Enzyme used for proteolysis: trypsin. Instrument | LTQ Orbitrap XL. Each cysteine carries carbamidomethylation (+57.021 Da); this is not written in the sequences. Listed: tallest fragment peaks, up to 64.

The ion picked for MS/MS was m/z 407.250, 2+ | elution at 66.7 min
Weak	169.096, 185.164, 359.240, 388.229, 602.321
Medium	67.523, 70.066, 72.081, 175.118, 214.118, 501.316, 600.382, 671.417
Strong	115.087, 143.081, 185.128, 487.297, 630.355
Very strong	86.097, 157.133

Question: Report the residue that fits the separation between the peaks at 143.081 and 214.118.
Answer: The difference is 71.037, which corresponds to alanine (A), residue mass 71.037.

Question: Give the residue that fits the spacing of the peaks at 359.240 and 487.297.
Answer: The interval measures 128.057 and matches glutamine (Q), residue mass 128.059.

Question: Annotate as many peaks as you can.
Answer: 86.097 = Imm-L/I, 115.087 = a2, 143.081 = b2, 157.133 = internal AI-CO, 175.118 = y1, 185.128 = internal AI, 214.118 = b3, 359.240 = y3, 487.297 = y4, 600.382 = y5, 671.417 = y6

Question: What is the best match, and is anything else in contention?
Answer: AAAIQLAR
Confidence: 0.99
Next best: none

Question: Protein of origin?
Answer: Conserved hypothetical TPR repeat protein (PP_0725, Q88PX3), residues 122 to 129.